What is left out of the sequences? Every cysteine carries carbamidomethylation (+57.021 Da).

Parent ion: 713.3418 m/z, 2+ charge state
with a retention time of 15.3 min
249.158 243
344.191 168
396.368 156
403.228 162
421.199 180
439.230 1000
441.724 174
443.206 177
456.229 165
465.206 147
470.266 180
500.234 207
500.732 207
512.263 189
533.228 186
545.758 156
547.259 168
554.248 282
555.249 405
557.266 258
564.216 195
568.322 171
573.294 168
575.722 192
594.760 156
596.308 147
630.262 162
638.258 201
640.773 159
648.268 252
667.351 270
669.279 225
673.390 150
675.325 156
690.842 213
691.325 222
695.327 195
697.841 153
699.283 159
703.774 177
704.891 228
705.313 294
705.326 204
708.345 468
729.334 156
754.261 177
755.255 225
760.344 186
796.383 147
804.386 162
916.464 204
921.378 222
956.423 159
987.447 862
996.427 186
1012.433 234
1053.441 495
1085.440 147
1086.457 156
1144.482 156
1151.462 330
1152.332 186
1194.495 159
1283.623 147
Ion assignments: [(439.230, "y3"), (554.248, "y4"), (667.351, "y5"), (796.383, "y6"), (956.423, "y7"), (1085.440, "y8"), (470.266, "b4"), (987.447, "b8")]
Plausible peptides:
  ARLECEIS(+27.99)TYR 85%
  something unlisted 15%
PTMs: formylation on S8
Calculated monoisotopic mass: 1424.6718 Da
Precursor error: -1.9 ppm
Share of listed intensity explained: 21%
Observed mass: 1424.669 Da

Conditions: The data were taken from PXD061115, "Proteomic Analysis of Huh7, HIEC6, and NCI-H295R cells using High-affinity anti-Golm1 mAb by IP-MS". Taxon: Homo sapiens. Recorded for this sample: strain: HIEC-6; treatment: control IgG pull-down; extract: immunoprecipitation. The digest was prepared with trypsin. Instrument of acquisition: Bruker Daltonics timsTOF series.